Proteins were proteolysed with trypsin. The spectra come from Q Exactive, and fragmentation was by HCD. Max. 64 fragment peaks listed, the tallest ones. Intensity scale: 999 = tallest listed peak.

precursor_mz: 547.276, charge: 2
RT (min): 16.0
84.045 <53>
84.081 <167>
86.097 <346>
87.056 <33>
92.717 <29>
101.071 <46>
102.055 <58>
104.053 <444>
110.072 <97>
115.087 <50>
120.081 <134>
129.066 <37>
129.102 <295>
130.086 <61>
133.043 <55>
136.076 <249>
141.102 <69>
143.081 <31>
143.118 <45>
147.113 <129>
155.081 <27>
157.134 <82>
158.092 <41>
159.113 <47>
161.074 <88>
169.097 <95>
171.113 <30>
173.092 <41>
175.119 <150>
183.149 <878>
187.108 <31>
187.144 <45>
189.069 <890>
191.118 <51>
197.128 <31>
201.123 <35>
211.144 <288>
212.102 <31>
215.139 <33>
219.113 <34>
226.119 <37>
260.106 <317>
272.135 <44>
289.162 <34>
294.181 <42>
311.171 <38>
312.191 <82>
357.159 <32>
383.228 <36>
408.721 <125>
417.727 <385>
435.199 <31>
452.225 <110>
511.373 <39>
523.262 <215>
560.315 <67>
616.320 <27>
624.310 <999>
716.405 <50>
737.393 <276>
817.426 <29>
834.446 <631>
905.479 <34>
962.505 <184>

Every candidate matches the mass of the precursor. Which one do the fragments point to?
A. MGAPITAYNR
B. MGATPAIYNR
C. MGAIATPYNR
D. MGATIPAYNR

A = MGAPITAYNR. Number of matched b and y ions: 13 for A, 9 for B, 9 for C and 10 for D.

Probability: 99%
Interpreted peaks: 86.097 (immonium L/I); 87.056 (immonium N); 101.071 (int GA-CO); 104.053 (immonium M); 129.066 (int GA); 136.076 (immonium Y); 141.102 (int AP-CO); 155.081 (int TA-H2O); 158.092 (y1-NH3); 161.074 (a2); 169.097 (int AP); 173.092 (int TA); 175.119 (y1); 183.149 (int PI-CO); 187.144 (int IT-CO); 189.069 (b2); 197.128 (int IT-H2O); 211.144 (int PI); 215.139 (int IT); 226.119 (int GAP); 260.106 (b3); 272.135 (y2-NH3); 289.162 (y2); 294.181 (int PIT-H2O); 312.191 (int PIT); 357.159 (b4); 383.228 (int APIT); 408.721 (y7-H2O^2+); 417.727 (y7^2+); 435.199 (y3-NH3); 452.225 (y3); 523.262 (y4); 624.310 (y5); 737.393 (y6); 817.426 (y7-NH3); 834.446 (y7); 905.479 (y8); 962.505 (y9)